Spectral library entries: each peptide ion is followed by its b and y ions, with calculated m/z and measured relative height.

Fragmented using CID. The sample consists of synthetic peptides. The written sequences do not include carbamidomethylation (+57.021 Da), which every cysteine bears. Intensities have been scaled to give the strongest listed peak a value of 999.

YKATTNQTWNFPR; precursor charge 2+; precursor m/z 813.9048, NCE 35
272.1717(173) y2
292.1656(173) b2
363.2027(148) b3
410.7086(12) y6++
419.2401(197) y3
454.7273(25) b8++
464.2504(111) b4
531.7594(25) y8++
533.2831(308) y4
547.7669(62) b9++
565.2980(86) b5
582.2833(37) y9++
604.7884(25) b10++
668.3256(74) y11++
678.3226(111) b11++
679.3409(123) b6
719.3624(444) y5
726.8489(49) b12++
732.3731(333) y12++
807.3995(37) b7
820.4100(210) y6
908.4472(99) b8
948.4686(296) y7
1062.5116(506) y8
1094.5265(136) b9
1163.5592(444) y9
1208.5695(123) b10
1264.6069(666) y10
1335.6440(999) y11
1355.6378(234) b11
1452.6907(49) b12

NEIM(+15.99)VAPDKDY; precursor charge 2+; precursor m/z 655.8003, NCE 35
244.0928(110) b2
297.1081(60) y2
319.1450(20) y5++
354.6636(10) y6++
357.1768(150) b3
425.2031(80) y3
477.7155(230) y8++
504.2122(100) b4
507.7499(50) b9++
534.2575(290) y9++
540.2300(140) y4
565.2634(549) b10++
598.7788(40) y10++
603.2807(240) b5
637.2828(999) y5
674.3178(190) b6
708.3199(999) y6
771.3705(20) b7
807.3883(260) y7
886.3975(30) b8
954.4237(330) y8
1014.4924(50) b9
1067.5078(90) y9
1129.5194(60) b10

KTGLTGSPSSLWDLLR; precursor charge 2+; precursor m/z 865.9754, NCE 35
288.2030(10) y2
400.2554(30) b4
401.2871(190) y3
501.3031(50) b5
515.2824(20) b11++
516.3140(80) y4
543.8007(30) y9++
558.3246(50) b6
587.3168(20) y10++
608.3220(10) b12++
615.8275(20) y11++
645.3566(180) b7
665.8355(10) b13++
666.3513(50) y12++
702.3933(120) y5
722.3776(30) b14++
742.4094(50) b8
751.4041(30) y14++
778.9196(20) b15++
801.9279(110) y15++
815.4774(80) y6
829.4414(80) b9
902.5094(80) y7
916.4734(20) b10
989.5414(70) y8
1029.5575(50) b11
1086.5942(999) y9
1173.6262(230) y10
1215.6368(60) b12
1230.6477(549) y11
1330.6637(220) b13
1331.6954(509) y12
1443.7478(30) b14
1444.7794(50) y13
1501.8009(170) y14
1556.8319(60) b15
1602.8486(110) y15

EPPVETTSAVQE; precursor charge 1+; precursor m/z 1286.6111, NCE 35
423.2238(40) b4
634.3043(30) y6
653.3141(20) b6
735.3519(70) y7
754.3618(30) b7
841.3938(70) b8
864.3945(60) y8
912.4309(330) b9
1011.4993(999) b10
1060.5157(100) y10
1139.5579(440) b11
1157.5685(30) y11

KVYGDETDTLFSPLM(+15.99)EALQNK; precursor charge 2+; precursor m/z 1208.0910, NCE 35
389.2143(40) y3
391.2340(20) b3
448.2554(10) b4
502.2984(110) y4
563.2824(160) b5
573.3355(160) y5
573.7948(50) y10++
635.3035(10) b11++
692.3250(100) b6
702.3781(80) y6
703.8710(40) y12++
727.3459(10) b13++
783.8879(20) b14++
793.3727(60) b7
811.9084(20) y14++
849.4135(90) y7
862.4322(20) y15++
908.3996(549) b8
921.9269(20) b16++
957.4455(20) b17++
962.4976(40) y8
984.4670(10) y17++
1009.4473(170) b9
1012.9777(20) y18++
1013.9875(20) b18++
1059.5503(819) y9
1078.0168(40) b19++
1094.5094(170) y19++
1122.5314(519) b10
1135.0383(60) b20++
1144.0436(130) y20++
1146.5823(999) y10
1269.5997(839) b11
1293.6508(669) y11
1356.6318(679) b12
1406.7349(240) y12
1453.6846(10) b13
1507.7825(569) y13
1566.7687(140) b14
1622.8094(110) y14
1713.8040(40) b15
1723.8571(120) y15
1842.8466(70) b16
1852.8997(200) y16
1913.8837(60) b17
1967.9266(20) y17

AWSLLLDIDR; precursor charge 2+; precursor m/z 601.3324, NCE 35
175.1190(40) y1
258.1237(340) b2
290.1459(130) y2
316.1741(10) y5++
345.1557(150) b3
372.7162(10) y6++
403.2299(160) y3
429.2582(30) y7++
458.2398(180) b4
472.7742(70) y8++
518.2569(869) y4
565.8138(180) y9++
571.3239(509) b5
631.3409(999) y5
684.4079(500) b6
744.4250(549) y6
799.4349(150) b7
857.5091(230) y7
912.5189(110) b8
944.5411(849) y8
1027.5459(80) b9

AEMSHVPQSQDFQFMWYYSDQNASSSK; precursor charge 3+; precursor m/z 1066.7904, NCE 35
321.1768(40) y3
408.2089(170) y4
462.2069(10) y9++
479.2460(70) y5
556.2184(40) b5
593.2889(150) y6
605.7615(20) b11++
625.2702(20) y11++
655.2868(270) b6
679.2957(60) b12++
718.3099(60) y12++
721.3475(150) y7
743.3250(130) b13++
752.3396(10) b7
783.8301(110) y13++
816.8592(250) b14++
836.3745(500) y8
857.3643(20) y14++
880.3982(100) b8
882.3795(500) b15++
923.4065(999) y9
967.4302(90) b9
975.4191(929) b16++
994.9278(90) y16++
1052.4413(170) y17++
1056.9508(509) b17++
1086.4698(999) y10
1095.4888(90) b10
1116.4706(40) y18++
1138.4824(689) b18++
1159.9866(20) y19++
1181.9984(260) b19++
1210.5157(70) b11
1239.5120(250) b20++
1249.5331(789) y11
1272.5422(150) y21++
1357.5841(40) b12
1360.5626(260) b22++
1390.6060(10) y23++
1396.0812(819) b23++
1434.1219(10) y24++
1435.6124(450) y12
1439.5973(320) b24++
1485.6427(120) b13
1499.6422(10) y25++
1564.1635(20) y26++
1566.6530(160) y13
1632.7111(50) b14
1713.7213(70) y14
1763.7516(60) b15
1841.7799(20) y15

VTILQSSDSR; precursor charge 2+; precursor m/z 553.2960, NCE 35
175.1190(20) y1
201.1234(100) b2
262.1510(569) y2
314.2074(150) b3
340.1539(30) y6++
377.1779(110) y3
396.6960(20) y7++
427.2915(300) b4
453.2380(310) y8++
464.2100(240) y4
503.7618(90) y9++
642.3821(70) b6
679.3005(999) y6
729.4141(20) b7
792.3846(679) y7
844.4411(170) b8
905.4687(450) y8
931.4731(10) b9
1006.5164(30) y9

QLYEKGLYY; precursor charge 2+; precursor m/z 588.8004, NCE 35
182.0812(450) y1
242.1499(150) b2
345.1445(999) y2
360.1898(75) b6++
405.2133(75) b3
458.2286(37) y3
468.2291(262) y7++
498.2635(637) b8++
515.2500(87) y4
534.2559(62) b4
643.3450(337) y5
662.3508(25) b5
772.3876(312) y6
832.4564(262) b7
935.4509(587) y7
995.5197(375) b8

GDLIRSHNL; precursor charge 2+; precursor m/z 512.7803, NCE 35
246.1448(60) y2
286.1397(40) b3
370.2141(60) y6++
383.2037(20) y3
390.2116(100) b7++
399.2238(40) b4
426.7561(370) y7++
447.2330(999) b8++
470.2358(30) y4
484.2696(10) y8++
555.3250(50) b5
626.3369(100) y5
642.3569(30) b6
739.4210(50) y6
779.4158(220) b7

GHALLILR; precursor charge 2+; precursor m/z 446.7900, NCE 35
175.1190(50) y1
195.0876(490) b2
246.6501(20) b5++
266.1248(300) b3
288.2030(70) y2
314.2312(20) y5++
349.7498(20) y6++
379.2088(140) b4
401.2871(170) y3
418.2793(130) y7++
492.2929(110) b5
514.3712(290) y4
605.3770(70) b6
627.4552(450) y5
698.4923(999) y6
718.4610(50) b7

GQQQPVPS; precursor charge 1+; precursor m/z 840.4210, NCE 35
399.2238(90) y4
442.2045(100) b4
527.2824(40) y5
638.3256(999) b6
655.3409(30) y6
735.3784(30) b7

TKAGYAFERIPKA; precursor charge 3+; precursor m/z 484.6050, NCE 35
230.1499(101) b2
292.6976(25) y5++
301.1870(25) b3
315.2027(63) y3
430.7531(13) y7++
466.2716(38) y8++
512.7642(51) b9++
521.2719(13) b5
547.8033(51) y9++
569.3062(152) b10++
576.3140(228) y10++
584.3879(25) y5
592.3090(38) b6
611.8326(999) y11++
617.8326(25) b11++
675.8801(38) y12++
681.8801(89) b12++
713.4304(25) y6
860.4988(25) y7

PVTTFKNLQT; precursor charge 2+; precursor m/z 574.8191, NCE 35
197.1284(170) b2
248.1241(60) y2
298.1761(160) b3
361.2082(30) y3
399.2238(90) b4
426.2347(10) y7++
451.2607(50) b8++
475.2511(40) y4
476.7585(20) y8++
515.2900(999) b9++
526.2928(20) y9++
546.2922(270) b5
603.3461(150) y5
674.3872(80) b6
750.4145(200) y6
788.4301(50) b7
851.4622(200) y7
901.5142(270) b8
952.5098(909) y8
1029.5728(80) b9
1051.5782(30) y9